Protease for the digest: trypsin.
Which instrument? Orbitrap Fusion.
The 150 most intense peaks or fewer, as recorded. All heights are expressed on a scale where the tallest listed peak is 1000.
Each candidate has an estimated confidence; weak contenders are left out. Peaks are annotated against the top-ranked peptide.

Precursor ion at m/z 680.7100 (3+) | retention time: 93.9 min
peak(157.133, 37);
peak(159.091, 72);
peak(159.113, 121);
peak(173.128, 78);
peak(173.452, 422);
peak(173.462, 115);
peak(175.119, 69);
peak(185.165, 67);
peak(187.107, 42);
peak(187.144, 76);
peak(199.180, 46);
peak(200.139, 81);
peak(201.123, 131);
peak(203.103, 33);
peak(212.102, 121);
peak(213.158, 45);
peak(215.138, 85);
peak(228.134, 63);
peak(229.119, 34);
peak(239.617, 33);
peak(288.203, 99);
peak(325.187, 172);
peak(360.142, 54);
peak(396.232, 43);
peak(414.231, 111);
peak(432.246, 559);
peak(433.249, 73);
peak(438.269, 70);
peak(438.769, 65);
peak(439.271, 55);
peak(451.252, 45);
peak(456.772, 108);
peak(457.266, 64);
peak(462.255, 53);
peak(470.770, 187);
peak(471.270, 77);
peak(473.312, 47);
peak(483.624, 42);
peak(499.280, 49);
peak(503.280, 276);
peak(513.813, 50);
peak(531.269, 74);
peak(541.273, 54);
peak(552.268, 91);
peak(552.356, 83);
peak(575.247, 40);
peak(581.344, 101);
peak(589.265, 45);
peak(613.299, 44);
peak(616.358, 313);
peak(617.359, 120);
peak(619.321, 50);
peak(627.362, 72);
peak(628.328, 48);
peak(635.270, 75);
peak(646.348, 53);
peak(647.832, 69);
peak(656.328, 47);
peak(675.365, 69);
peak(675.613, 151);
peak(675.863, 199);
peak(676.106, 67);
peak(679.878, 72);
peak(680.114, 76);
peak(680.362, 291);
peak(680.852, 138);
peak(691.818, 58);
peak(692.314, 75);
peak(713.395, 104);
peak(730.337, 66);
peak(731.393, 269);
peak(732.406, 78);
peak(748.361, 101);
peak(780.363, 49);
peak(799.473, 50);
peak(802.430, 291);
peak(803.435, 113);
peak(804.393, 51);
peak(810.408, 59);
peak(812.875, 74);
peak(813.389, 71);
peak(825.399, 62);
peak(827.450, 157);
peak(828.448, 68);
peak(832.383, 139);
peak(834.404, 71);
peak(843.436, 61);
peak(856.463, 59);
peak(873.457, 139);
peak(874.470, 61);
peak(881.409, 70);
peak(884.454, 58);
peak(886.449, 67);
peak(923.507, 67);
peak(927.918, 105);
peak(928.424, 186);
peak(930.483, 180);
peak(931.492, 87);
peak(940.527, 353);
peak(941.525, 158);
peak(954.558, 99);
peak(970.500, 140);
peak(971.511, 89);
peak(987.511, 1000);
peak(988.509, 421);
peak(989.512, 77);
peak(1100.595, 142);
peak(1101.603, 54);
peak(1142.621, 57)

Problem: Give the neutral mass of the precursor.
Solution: First m/z − 1.00728, then × 3: 2039.108 Da.

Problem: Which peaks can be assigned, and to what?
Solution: y_4 at 432.246; y_5 at 503.280; y_7 at 731.393; y_8 at 802.430; y_9 at 873.457; y_10 at 930.483; y_11 at 987.511; y_12 at 1100.595; b_5 at 616.358; b_6 at 713.395; b_7 at 827.450; b_7^2+ at 414.231; b_8 at 940.527; b_8^2+ at 470.770; y_11-17 at 970.500; b_7-17 at 810.408; b_8-17 at 923.507; b_8-17^2+ at 462.255; int. NL-28 at 200.139; int. DL-28 at 201.123; int. PN at 212.102; int. NL at 228.134; int. DL at 229.119; int. PNL at 325.187; int. PNLI at 438.269; y_4 isotope at 433.249; b_8^2+ isotope at 471.270; b_5 isotope at 617.359; y_8 isotope at 803.435; b_7 isotope at 828.448; y_10 isotope at 931.492; b_8 isotope at 941.525; y_11-17 isotope at 971.511; y_11 isotope at 988.509; y_11 2nd isotope at 989.512; y_12 isotope at 1101.603

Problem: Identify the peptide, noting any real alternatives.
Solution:
- LKNLM(ox)PNLIGGAADLAPSTK (prob. 99%)

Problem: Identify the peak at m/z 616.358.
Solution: For m/z 616.358, the assignment is b_5: the first 5 residues (LKNLM), charge 1+.

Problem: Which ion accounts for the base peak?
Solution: The peak at m/z 987.511 belongs to y_11, i.e. the last 11 residues (GGAADLAPSTK), charge 1+.